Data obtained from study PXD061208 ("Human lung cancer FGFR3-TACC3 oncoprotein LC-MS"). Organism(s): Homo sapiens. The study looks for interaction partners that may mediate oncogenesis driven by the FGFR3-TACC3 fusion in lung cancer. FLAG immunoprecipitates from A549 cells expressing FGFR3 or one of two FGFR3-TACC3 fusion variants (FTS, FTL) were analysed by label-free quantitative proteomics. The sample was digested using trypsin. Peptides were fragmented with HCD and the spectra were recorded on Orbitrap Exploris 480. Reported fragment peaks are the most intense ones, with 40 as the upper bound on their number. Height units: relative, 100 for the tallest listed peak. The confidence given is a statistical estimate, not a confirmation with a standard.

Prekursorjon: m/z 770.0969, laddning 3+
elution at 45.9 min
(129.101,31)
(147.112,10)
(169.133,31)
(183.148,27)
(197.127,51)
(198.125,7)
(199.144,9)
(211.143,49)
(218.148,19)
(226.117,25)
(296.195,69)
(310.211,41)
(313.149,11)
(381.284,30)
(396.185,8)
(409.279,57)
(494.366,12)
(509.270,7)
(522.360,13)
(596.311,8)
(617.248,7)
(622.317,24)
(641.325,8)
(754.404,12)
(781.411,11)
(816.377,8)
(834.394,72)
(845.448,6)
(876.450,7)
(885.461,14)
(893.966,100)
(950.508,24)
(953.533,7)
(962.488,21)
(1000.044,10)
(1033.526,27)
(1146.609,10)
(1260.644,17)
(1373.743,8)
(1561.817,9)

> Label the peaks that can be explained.
147.112 (y1 +K) | 218.148 (y2 +A) | 622.317 (y6) | 834.394 (y8 +PD) | 962.488 (y9 +K) | 1033.526 (y10 +A) | 1146.609 (y11 +L) | 1260.644 (y12 +N) | 1373.743 (y13 +L) | 1561.817 (y15 +ST) | 781.411 (y15 2+) | 893.966 (y17 2+ +PQ) | 950.508 (y18 2+ +L) | 1000.044 (y19 2+ +V) | 211.143 (b2 +LP) | 310.211 (b3 +V) | 409.279 (b4 +V) | 522.360 (b5 +L) | 129.101 (y1-H2O) | 816.377 (y8-H2O) | 885.461 (y17-NH3 2+) | 183.148 (a2) | 381.284 (a4) | 494.366 (a5) | 169.133 (internal PV-CO) | 197.127 (internal PV) | 199.144 (internal VV) | 226.117 (internal PQ) | 296.195 (internal PVV) | 313.149 (internal PQS) | 641.325 (internal PQSTLN)

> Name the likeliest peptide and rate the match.
LPVVLPQSTLNLAKPDFGAEAK, probability 0.99

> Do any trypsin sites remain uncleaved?
The peptide contains none.

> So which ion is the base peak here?
m/z 893.966 is identified as y17 2+, representing the last 17 residues (PQSTLNLAKPDFGAEAK), charge 2+.

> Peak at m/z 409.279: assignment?
m/z 409.279, ion b4, the first 4 residues (LPVV), charge 1+.